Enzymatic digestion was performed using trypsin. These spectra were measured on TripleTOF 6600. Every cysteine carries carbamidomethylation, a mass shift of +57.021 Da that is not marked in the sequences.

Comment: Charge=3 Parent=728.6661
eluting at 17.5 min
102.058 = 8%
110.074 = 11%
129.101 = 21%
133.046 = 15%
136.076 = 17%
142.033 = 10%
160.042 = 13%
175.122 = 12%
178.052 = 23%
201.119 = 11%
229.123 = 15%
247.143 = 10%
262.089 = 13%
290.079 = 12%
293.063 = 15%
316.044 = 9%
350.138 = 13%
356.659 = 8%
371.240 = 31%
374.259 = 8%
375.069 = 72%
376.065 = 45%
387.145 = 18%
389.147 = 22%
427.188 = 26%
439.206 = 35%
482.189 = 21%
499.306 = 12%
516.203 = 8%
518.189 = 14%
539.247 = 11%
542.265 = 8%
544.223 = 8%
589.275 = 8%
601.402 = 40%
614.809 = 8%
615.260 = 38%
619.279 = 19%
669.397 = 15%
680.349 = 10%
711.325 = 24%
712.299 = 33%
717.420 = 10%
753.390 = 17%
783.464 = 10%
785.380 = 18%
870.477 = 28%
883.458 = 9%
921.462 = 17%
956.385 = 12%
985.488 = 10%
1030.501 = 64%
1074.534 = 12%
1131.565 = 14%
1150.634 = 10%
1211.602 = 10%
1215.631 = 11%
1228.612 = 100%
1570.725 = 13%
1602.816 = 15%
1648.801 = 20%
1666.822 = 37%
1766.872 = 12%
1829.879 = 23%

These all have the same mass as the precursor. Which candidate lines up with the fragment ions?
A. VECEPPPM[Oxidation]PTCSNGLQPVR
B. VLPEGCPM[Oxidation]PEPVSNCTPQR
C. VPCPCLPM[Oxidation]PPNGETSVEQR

(A)

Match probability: 0.99
Fragment annotation: y1 175.122 | a2 201.119 | y3 371.240 | b3 389.147 | y4 499.306 | b4 518.189 | y11++ 614.809 | y6 669.397 | b6 712.299 | y14++ 785.380 | y8 870.477 | b8 956.385 | y9 1030.501 | y10 1131.565 | y11-NH3 1211.602 | y11 1228.612 | y15-CH4SO 1602.816 | y15-H2O 1648.801 | y15 1666.822